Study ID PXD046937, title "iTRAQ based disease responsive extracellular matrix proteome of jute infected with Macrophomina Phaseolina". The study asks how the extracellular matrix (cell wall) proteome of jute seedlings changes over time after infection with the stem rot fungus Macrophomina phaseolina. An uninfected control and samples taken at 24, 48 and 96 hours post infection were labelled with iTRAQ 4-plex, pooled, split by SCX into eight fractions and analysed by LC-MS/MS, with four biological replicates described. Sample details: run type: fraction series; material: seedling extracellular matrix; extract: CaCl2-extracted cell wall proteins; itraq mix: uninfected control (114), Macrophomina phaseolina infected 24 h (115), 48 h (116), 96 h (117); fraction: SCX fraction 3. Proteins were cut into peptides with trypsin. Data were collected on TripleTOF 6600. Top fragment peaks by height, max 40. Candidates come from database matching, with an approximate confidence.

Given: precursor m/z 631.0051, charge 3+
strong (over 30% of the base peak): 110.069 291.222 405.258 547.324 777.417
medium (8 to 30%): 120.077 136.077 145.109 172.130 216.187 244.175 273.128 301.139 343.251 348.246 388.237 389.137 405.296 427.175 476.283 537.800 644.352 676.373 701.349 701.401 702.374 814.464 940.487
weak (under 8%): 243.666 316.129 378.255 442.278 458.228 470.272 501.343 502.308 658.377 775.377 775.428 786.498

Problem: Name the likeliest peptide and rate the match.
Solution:
1) [iTRAQ4plex]-VVWDGIHYTEAANK[iTRAQ4plex] | near certain

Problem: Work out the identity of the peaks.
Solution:
* 405.26 = y2
* 547.32 = y4
* 676.37 = y5
* 777.42 = y6
* 940.49 = y7
* 244.18 = b1
* 343.25 = b2
* 644.35 = b4
* 814.46 = b6
* 388.24 = y2-NH3
* 216.19 = a1
* 110.07 = imm H
* 136.08 = imm Y
* 145.11 = intact tag

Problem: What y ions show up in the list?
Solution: y2, y4, y5, y6 and y7.